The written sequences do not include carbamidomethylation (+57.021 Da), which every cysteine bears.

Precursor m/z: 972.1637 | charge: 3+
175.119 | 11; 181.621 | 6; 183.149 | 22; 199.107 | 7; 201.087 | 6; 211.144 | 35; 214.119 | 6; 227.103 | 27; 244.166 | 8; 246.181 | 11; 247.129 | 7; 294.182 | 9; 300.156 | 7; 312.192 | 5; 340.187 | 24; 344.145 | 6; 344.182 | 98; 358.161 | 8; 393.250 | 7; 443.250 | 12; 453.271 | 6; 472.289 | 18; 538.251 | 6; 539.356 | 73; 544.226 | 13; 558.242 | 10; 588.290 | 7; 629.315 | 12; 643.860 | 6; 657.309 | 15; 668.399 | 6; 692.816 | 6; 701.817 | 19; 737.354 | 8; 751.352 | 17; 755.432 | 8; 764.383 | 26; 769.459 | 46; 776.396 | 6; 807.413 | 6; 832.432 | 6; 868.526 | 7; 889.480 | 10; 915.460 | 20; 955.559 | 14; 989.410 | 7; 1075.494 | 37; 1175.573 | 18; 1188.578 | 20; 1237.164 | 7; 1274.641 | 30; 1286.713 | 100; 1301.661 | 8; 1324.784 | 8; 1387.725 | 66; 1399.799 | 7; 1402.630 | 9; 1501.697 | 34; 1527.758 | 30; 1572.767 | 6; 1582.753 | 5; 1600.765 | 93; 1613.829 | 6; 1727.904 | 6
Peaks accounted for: 246.181 -> y2+, 539.356 -> y5+, 668.399 -> y6+, 755.432 -> y7+, 915.460 -> y8+, 1075.494 -> y9+, 538.251 -> y9++, 1188.578 -> y10+, 1301.661 -> y11+, 1527.758 -> y13+, 764.383 -> y13++, 214.119 -> b2+, 832.432 -> b8+, 1175.573 -> b11+, 588.290 -> b11++, 1274.641 -> b12+, 1387.725 -> b13+, 1613.829 -> b15+, 807.413 -> b15++, 629.315 -> b12-NH3++, 294.182 -> internal PPV, 340.187 -> internal LPE, 344.145 -> internal DID, 393.250 -> internal PPVV, 453.271 -> internal LPEI
Putative peptide: VNGEVPHVDIDVLPEIICCSEPPVVK
Confidence in the match: 99%
Lower-ranked matches: -
Molecular formula: C128H208N32O41S2
Share of listed intensity explained: 38%
Source protein: Band 4.1-like protein 2 (Epb41l2, A0A061IIW3)
Position in protein: 894-919
Organism: Cricetulus griseus
Precursor neutral mass: 2913.469 Da
Residues whose order the peaks leave open: V1-N2, G3-V8, D9-D11, P14-E15, P22-V24, V25-K26

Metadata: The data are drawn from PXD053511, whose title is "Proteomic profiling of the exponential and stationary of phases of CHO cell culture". Sampled organism(s): Cricetulus griseus. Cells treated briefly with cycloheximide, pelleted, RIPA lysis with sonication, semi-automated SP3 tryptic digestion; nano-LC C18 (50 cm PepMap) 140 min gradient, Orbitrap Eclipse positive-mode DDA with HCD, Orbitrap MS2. The proteins had been digested by trypsin. Instrument and fragmentation method: Orbitrap Eclipse, HCD.